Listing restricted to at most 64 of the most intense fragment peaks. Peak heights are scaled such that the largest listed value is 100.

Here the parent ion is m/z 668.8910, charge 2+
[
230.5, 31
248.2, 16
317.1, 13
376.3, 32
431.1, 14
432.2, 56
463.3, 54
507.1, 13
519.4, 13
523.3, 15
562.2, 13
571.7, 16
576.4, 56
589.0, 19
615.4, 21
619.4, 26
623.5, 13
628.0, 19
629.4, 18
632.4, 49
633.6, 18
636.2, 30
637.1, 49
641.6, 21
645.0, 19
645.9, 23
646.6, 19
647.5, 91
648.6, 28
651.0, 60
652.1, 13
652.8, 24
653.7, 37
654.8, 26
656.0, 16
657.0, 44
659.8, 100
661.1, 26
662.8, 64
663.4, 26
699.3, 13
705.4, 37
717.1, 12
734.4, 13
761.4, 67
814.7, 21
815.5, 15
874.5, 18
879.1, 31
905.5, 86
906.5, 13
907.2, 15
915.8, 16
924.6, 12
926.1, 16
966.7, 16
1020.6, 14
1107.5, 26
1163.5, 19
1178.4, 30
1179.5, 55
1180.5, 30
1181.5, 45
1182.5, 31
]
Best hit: [+229.1629]-SDSLEISK[+229.1629]
Estimated probability: 0.99
PTMs: a TMT 6/10/11-plex tag on the N-terminus and a TMT 6/10/11-plex tag on K8; Mass error: +1.7 ppm; Share of listed intensity explained: 33%; Backbone bonds with an ion: 7 of 7; Taxon: Mus musculus; Observed mass: 1335.767 Da; Order not fixed by the main ion series: none
Labelled peaks:
- parent-H2O^2+, 659.8
- y6, 905.5
- b5, 761.4
- b2, 432.2
- y3, 576.4
- y2, 463.3
- b4, 632.4
- y4, 705.4
- y1, 376.3
- b6, 874.5
- b4 isotope, 633.6
- y7, 1020.6
- b1, 317.1
- y6 isotope, 906.5
- b3, 519.4

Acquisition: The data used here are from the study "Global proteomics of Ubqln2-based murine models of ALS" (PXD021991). Species listed for the study: Homo sapiens and Mus musculus. Sample details: material: hippocampus; tmt channels: Ubqln2 knockout and wild type littermates mixed; method: TMT10-plex SPS-MS3, Orbitrap Fusion; fraction: 2. Proteins were proteolysed with trypsin. Fragmentation type: CID. Fragment masses are of low resolution, good to about 0.5 m/z.